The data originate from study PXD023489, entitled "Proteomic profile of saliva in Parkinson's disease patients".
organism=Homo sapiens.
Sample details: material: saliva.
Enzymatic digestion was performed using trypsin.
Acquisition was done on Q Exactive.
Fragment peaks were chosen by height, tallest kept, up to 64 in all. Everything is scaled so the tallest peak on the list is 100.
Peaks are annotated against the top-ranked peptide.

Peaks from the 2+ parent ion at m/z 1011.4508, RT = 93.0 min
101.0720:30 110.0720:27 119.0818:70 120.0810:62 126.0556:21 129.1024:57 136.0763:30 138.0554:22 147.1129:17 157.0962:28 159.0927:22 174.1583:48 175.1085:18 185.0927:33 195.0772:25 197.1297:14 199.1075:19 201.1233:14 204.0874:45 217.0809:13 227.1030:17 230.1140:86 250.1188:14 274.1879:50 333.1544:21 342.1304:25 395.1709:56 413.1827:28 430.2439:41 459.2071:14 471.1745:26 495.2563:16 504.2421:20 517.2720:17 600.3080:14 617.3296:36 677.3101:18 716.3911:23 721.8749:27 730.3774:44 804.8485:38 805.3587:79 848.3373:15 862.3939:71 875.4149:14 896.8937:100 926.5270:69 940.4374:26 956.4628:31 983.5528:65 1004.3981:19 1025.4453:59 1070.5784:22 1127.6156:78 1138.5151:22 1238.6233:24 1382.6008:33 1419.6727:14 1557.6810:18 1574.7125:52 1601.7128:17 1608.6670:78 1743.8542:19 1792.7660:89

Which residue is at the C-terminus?
Lysine, written K.

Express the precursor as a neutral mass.
Result 2020.887 Da; calc: (m/z − 1.00728) × 2.

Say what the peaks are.
147.1129,y1 +K
430.2439,y3 +PW
517.2720,y4 +S
677.3101,y5 +C[Carbamidomethyl]
805.3587,y6 +Q
862.3939,y7 +G
1025.4453,y8 +Y
1138.5151,y9 +L
1382.6008,y11 +DE
804.8485,y13++ +PE
1792.7660,y15 +PS
896.8937,y15++
230.1140,b2 +TQ
129.1024,y1-H2O
342.1304,internal-PED
471.1745,internal-PEDE
101.0720,imm Q
136.0763,imm Y
159.0927,imm W

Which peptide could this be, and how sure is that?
{"TQPSPEDELYGQC[Carbamidomethyl]SPWK": 0.99}

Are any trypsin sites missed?
Missed sites: 0.

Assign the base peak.
For m/z 896.8937, the assignment is y15++: the last 15 residues (PSPEDELYGQCSPWK), charge 2+.

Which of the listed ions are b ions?
b2.

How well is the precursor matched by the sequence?
theoretical_mz=1011.4491; error=+1.7 ppm.